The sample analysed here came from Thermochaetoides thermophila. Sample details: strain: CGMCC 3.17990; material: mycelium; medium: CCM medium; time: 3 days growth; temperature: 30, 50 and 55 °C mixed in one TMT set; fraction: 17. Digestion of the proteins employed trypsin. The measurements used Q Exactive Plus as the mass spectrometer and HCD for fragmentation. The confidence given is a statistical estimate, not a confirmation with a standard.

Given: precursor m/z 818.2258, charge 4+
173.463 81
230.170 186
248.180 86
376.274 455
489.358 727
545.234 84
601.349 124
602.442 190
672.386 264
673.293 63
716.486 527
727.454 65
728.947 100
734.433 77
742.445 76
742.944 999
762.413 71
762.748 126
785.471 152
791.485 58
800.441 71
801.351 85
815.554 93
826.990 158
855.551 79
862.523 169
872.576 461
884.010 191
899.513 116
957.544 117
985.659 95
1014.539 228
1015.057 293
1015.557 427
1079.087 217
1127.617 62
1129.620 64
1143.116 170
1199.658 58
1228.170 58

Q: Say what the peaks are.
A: 376.274 = y1 +K[+229.1629]; 489.358 = y2 +I; 602.442 = y3 +I; 716.486 = y4 +N; 815.554 = y5 +V; 872.576 = y6 +G; 985.659 = y7 +L; 601.349 = b4; 672.386 = b5 +A; 785.471 = b6 +L; 899.513 = b7 +N; 1014.539 = b8 +N[+0.9840]; 1127.617 = b9 +L; 742.944 = b10 2+ +K[+229.1629]; 826.990 = b12 2+ +PA; 884.010 = b13 2+ +N; 957.544 = b14 2+ +F; 1015.057 = b15 2+ +D; 1079.087 = b16 2+ +Q; 1143.116 = b17 2+ +Q; 1199.658 = b18 2+ +L; 1228.170 = b19 2+ +G; 855.551 = y6-NH3; 734.433 = b10-NH3 2+; 545.234 = internal-PANFD; 673.293 = internal-PANFDQ; 230.170 = whole tag; 1015.557 = b15 2+ iso1

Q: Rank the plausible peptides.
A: [+229.1629]-ASVNALNN[+0.9840]LK[+229.1629]PANFDQQLGVNIIK[+229.1629] (95%)

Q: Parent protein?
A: Mitochondrial heat shock protein 60-like protein (CTHT_0006080, G0RYB3, Chaetomium thermophilum), residues 449 to 472.

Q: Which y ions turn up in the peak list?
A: y1, y2, y3, y4, y5, y6 and y7.